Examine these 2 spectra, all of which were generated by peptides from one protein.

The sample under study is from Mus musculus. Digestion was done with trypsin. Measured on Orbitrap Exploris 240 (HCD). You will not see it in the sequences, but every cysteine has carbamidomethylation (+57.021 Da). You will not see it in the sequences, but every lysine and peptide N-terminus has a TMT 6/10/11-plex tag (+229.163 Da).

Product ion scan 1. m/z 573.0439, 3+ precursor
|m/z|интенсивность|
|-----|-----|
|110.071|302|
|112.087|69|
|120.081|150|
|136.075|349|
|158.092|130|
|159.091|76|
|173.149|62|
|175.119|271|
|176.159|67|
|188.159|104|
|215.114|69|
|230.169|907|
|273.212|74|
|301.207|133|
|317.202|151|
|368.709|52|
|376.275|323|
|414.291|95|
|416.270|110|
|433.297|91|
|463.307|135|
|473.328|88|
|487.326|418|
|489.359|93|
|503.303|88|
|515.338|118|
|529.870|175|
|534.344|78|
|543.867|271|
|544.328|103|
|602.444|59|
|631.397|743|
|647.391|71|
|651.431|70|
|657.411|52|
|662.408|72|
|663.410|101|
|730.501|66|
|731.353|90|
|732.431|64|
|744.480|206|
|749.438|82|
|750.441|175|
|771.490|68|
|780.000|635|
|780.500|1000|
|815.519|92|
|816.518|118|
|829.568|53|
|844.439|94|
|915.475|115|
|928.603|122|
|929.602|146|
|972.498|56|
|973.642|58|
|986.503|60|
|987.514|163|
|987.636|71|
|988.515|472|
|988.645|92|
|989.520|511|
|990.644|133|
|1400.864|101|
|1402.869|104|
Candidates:
1. SVSIKIPASK (secure)
Peak annotations:
230.17  cleaved tag
317.20  b1+
376.28  y1+
416.27  b2+
463.31  y2+
487.33  b5++
503.30  b3+
534.34  y3+
543.87  b6++
631.40  y4+
651.43  y8++
744.48  y5+
973.64  b5+

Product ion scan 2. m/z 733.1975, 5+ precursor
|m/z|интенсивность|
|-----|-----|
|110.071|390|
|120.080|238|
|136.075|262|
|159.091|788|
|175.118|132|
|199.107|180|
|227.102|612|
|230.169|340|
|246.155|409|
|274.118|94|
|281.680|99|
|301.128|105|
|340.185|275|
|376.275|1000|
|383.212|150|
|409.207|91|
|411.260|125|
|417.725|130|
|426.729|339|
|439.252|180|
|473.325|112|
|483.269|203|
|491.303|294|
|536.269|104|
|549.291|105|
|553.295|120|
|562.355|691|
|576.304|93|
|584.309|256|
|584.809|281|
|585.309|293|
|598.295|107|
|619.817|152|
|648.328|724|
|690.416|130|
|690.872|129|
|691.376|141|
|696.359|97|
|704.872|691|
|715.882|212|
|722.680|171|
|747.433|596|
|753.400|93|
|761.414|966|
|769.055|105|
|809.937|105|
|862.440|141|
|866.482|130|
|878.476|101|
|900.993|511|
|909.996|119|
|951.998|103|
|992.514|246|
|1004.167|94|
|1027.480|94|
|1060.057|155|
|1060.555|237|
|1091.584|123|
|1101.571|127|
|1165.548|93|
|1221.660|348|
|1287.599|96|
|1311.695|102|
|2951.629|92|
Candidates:
1. DILSSNNQHGILPLSWNIPELVNMGQWK (secure)
Peak annotations:
110.07  immonium H
159.09  immonium W
199.11  internal PE-CO
227.10  internal PE
230.17  cleaved tag
274.12  internal SW
281.68  y2++
301.13  internal WN
340.19  internal IPE
376.28  y1+
411.26  internal LPLS
439.25  internal PELV
553.30  internal PELVN
562.36  y2+
598.30  internal PLSWN
619.82  b9++
648.33  b10++
690.42  y3+
696.36  b11-NH3++
704.87  b11++
715.88  y10++
747.43  y4+
761.41  b12++
809.94  b13++
866.48  b14++
878.48  y5+
900.99  b15-H2O++
910.00  b15++
992.51  y6+
1060.06  b17++
1060.56  b17++ isotope
1091.58  y7+
1101.57  b8+

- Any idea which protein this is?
  Complement C3 (C3, P01027).